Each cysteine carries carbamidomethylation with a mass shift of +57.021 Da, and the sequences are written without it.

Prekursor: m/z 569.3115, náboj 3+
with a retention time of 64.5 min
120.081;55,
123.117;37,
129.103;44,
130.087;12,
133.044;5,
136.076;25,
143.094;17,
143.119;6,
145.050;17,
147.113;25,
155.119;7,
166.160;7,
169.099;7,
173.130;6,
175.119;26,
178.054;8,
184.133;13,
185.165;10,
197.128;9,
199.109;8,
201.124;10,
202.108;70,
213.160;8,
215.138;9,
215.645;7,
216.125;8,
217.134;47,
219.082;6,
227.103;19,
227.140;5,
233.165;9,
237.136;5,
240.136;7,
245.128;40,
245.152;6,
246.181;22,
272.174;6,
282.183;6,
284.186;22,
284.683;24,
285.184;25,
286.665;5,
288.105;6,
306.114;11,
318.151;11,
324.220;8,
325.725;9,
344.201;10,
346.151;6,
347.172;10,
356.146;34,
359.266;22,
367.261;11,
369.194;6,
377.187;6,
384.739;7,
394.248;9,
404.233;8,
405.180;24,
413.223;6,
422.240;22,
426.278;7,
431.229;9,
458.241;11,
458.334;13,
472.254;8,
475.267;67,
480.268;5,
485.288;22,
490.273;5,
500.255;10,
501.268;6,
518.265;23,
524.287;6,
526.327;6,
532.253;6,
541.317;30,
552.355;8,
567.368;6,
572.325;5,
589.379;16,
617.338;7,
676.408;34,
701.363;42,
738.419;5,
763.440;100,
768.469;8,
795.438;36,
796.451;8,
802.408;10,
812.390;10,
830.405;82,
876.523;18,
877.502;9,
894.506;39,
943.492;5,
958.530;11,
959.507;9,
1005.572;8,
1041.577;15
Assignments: 120.08 immonium F | 129.10 y1-H2O | 130.09 y1-NH3 | 147.11 y1 | 240.14 b2-NH3 | 246.18 y2 | 286.67 b5²⁺ | 306.11 internal SSM | 318.15 internal SMV | 344.20 internal MVL | 347.17 internal QFA | 356.15 internal PEE | 359.27 y3 | 404.23 b3 | 405.18 internal SSMV | 458.24 b4-NH3 | 458.33 y4 | 472.25 b8²⁺ | 475.27 b4 | 572.33 b5 | 589.38 y5 | 676.41 y6 | 701.36 b6 | 763.44 y7 | 802.41 a7 | 812.39 b7-H2O | 830.41 b7 | 876.52 y8 | 943.49 b8 | 1005.57 y9
Match: KQFAPEEISSMVLVK - confident, 99%
Modifications: none
Elemental formula: C77H128N18O23S
Calculated monoisotopic mass: 1704.9120 Da
Precursor error: +0.4 ppm
Bonds covered: 12 of 14
Source protein: Molecular chaperones HSP70/HSC70, HSP70 superfamily (HSP, D8LI58)
Position in protein: 163-177
Species: Ectocarpus siliculosus
Neutral mass: 1704.913 Da
Order taken from the database: K1-F3

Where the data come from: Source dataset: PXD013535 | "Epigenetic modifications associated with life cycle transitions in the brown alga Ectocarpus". The biological material was derived from Ectocarpus siliculosus. Conditions of this sample: strain: Ec32; material: histones from isolated nuclei; extract: acid-extracted histones, SDS-PAGE gel band, protease digest. The enzyme used for digestion was trypsin. Measured on Q Exactive HF-X (HCD).